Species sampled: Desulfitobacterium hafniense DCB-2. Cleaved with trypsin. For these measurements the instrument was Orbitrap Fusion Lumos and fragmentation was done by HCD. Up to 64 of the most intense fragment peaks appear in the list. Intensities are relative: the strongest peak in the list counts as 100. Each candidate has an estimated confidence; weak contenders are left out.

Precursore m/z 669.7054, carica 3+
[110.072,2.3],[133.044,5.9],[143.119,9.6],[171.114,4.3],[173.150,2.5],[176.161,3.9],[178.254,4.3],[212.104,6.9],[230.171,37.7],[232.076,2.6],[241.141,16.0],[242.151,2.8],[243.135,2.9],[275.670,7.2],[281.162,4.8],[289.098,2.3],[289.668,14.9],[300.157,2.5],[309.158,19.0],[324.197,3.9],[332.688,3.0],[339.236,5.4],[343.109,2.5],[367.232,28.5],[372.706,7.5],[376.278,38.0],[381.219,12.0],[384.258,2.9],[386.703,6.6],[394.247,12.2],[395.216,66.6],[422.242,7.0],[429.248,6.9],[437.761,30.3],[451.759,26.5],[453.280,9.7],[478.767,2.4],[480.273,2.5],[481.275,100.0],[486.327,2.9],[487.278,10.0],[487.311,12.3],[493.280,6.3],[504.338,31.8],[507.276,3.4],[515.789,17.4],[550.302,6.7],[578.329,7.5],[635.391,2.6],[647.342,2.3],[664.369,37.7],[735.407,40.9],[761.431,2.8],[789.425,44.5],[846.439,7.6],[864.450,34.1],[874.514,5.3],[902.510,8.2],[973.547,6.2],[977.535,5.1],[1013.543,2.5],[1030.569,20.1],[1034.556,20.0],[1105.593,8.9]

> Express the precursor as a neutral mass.
With 1.00728 as the proton mass, (m/z − 1.00728) × 3 = 2006.094 Da.

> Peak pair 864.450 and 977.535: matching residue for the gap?
The distance between the peaks is 113.085, which fits the residue mass of leucine or isoleucine (L/I), 113.084.

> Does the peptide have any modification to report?
Affirmative: a TMT 6/10/11-plex tag on the N-terminus, carbamidomethylation on C12 and a TMT 6/10/11-plex tag on K14.

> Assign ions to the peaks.
376.278 → y1
504.338 → y2
664.369 → y3
332.688 → y3^2+
735.407 → y4
864.450 → y5
977.535 → y6
1034.556 → y7
1105.593 → y8
367.232 → b1
481.275 → b2
241.141 → b2^2+
578.329 → b3
289.668 → b3^2+
789.425 → b5
395.216 → b5^2+
902.510 → b6
451.759 → b6^2+
973.547 → b7
487.278 → b7^2+
1030.569 → b8
515.789 → b8^2+
486.327 → y2-18
487.311 → y2-17
647.342 → y3-17
846.439 → y5-18
386.703 → b5-17^2+
478.767 → b7-17^2+
1013.543 → b8-17
507.276 → b8-17^2+
339.236 → a1
453.280 → a2
761.431 → a5
874.514 → a6
143.119 → int. GI-28
171.114 → int. GI
212.104 → int. NP
232.076 → int. AC[+57.0215]
242.151 → int. IAG
243.135 → int. IE
289.098 → int. C[+57.0215]Q
300.157 → int. GIE
309.158 → int. NPP
422.242 → int. PPNI
493.280 → int. PPNIA
550.302 → int. PPNIAG
110.072 → H immonium
133.044 → C(cam) immonium
230.171 → cleaved tag

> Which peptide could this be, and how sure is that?
  [+229.1629]-HNPPNIAGIEAC[+57.0215]QK[+229.1629] | 99%

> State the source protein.
Acetate kinase (ackA, B8FRT2), residues 123 to 136.

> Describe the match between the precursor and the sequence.
The calculated m/z equals 669.6997; accordingly, the error equals +8.5 ppm.